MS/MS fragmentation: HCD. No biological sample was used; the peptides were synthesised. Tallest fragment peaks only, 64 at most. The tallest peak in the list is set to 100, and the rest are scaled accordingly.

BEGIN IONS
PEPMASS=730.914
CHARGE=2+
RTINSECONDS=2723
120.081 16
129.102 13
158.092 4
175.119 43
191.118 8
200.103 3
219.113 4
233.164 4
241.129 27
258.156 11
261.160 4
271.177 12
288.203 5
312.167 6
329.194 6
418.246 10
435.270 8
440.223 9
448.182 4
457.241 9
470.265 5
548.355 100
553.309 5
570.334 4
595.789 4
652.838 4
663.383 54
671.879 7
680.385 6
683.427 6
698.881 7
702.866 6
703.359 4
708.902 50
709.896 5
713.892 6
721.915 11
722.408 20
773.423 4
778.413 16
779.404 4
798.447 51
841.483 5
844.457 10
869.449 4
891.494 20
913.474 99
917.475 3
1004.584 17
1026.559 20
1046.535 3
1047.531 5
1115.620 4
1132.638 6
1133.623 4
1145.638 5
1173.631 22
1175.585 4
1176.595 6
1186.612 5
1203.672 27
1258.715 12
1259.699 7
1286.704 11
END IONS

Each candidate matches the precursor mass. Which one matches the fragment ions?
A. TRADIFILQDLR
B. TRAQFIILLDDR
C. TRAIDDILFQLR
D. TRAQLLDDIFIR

Answer: D, TRAQLLDDIFIR. How many b and y ions match? 9 for A, 8 for B, 9 for C and 21 for D.

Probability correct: 0.99
Peak identities:
548.36	y4
913.47	b8
663.38	y5
798.45	b7
175.12	y1
1203.67	y10
241.13	b2-NH3
1173.63	b10
891.49	y7
1026.56	b9
722.41	parent-NH3(2+)
1004.58	y8
120.08	immonium F
778.41	y6
271.18	y2-NH3
1258.72	a11
1286.70	b11
258.16	b2
721.92	parent-H2O(2+)
418.25	y3-NH3
457.24	b8(2+)
440.22	b4-NH3
435.27	y3
671.88	y11-NH3(2+)
1132.64	y9
680.39	y11(2+)
329.19	b3
683.43	b6
312.17	b3-NH3
1145.64	a10
288.20	y2
553.31	b5-NH3
261.16	int IF
233.16	int IF-CO
570.33	b5
158.09	y1-NH3
1115.62	y9-NH3
200.10	int AQ